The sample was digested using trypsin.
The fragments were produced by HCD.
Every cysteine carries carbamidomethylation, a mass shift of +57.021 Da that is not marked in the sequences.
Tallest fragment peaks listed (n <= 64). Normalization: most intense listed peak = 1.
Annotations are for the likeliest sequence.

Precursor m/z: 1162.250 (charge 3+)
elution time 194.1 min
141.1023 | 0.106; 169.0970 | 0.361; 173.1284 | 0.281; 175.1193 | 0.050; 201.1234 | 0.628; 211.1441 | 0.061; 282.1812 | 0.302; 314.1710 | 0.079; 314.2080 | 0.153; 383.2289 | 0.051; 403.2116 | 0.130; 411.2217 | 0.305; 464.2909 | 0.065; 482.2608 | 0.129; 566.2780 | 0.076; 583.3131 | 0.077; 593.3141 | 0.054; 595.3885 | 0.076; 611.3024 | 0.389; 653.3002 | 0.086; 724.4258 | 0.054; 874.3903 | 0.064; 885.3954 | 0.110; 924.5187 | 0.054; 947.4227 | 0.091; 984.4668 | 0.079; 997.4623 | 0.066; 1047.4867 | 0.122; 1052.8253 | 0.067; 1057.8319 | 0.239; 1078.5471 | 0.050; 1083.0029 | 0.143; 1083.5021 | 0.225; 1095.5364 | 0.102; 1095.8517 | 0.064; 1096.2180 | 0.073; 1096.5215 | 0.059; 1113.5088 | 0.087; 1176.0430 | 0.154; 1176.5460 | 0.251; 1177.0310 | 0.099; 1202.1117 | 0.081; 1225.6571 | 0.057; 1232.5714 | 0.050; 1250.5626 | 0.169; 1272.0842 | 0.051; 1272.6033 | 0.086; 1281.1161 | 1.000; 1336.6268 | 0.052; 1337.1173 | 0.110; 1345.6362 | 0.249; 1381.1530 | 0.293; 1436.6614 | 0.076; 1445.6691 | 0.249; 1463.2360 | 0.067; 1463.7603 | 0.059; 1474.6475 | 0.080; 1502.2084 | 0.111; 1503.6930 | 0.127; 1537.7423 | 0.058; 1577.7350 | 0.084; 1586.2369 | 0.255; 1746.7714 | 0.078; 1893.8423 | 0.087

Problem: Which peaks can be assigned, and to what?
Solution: y22(2+) (1281.1161), b2 (201.1234), PALEAE internal (611.3024), PA internal (169.0970), PALE internal (411.2217), LPA internal (282.1812), y24(2+) (1381.1530), a2 (173.1284), y28(2+) (1586.2369), y20(2+) isotope (1176.5460), y25(2+) (1445.6691), y23(2+) (1345.6362), y19(2+) isotope (1083.5021), y10 (1250.5626), y20(2+) (1176.0430), b3 (314.2080), y19(2+) (1083.0029), y3 (403.2116), PALEA internal (482.2608), y18(2+) (1047.4867), y26(2+) (1502.2084), y23-17(2+) (1337.1173), y7 (885.3954), PA-28 internal (141.1023), y29(3+) (1095.5364), y16(2+) (947.4227), y16 (1893.8423), y9 (1113.5088), y22-17(2+) (1272.6033), y5 (653.3002), y28-17(2+) (1577.7350), y12 (1474.6475), ALE internal (314.1710), y8 (984.4668), y15 (1746.7714), y25-18(2+) (1436.6614), y4 (566.2780), b6 (595.3885), b5-18 (464.2909), LP internal (211.1441), y27(2+) (1537.7423), b7 (724.4258), b9 (924.5187), y23-18(2+) (1336.6268), y22-18(2+) (1272.0842), y1 (175.1193), y21(2+) (1232.5714)

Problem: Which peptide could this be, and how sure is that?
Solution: SLLPALEAEPLWATVFGSQSHHEVTMSYPMR (0.90)